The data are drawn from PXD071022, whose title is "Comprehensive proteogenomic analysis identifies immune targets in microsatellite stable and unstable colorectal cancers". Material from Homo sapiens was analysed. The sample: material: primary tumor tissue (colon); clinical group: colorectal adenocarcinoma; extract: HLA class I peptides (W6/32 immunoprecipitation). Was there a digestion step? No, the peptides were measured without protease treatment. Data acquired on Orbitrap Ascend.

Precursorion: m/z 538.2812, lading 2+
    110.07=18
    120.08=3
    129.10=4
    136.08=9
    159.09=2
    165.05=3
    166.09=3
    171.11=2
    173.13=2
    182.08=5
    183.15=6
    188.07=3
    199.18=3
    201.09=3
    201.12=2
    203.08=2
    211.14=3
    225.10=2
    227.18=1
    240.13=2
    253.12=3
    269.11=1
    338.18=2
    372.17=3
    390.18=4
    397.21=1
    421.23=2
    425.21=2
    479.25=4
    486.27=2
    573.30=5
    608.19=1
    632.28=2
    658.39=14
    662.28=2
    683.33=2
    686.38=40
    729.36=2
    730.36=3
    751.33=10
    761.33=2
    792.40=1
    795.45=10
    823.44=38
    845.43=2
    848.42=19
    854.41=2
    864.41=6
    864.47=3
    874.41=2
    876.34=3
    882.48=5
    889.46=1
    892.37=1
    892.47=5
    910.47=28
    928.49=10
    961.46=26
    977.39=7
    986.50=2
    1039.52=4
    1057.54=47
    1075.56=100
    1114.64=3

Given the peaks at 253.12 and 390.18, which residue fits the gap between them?
Between the peaks lies a gap of 137.06, matching histidine (H), for which the residue mass is 137.06.

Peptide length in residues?
Residues: 9.

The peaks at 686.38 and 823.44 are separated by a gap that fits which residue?
Observed 137.06, residue mass 137.06, matched to histidine (H).

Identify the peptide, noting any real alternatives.
RSLESLHSF
Estimated probability: 0.99

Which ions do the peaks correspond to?
110.07	imm H
120.08	imm F
166.09	y1
253.12	y2
338.18	internal SLH
372.17	y3-18
390.18	y3
425.21	internal SLHS
486.27	b4
573.30	b5
658.39	a6
686.38	b6
795.45	a7
823.44	b7
882.48	a8
892.47	b8-18
910.47	b8
1075.56	prec

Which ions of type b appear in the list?
b4, b5, b6, b7 and b8.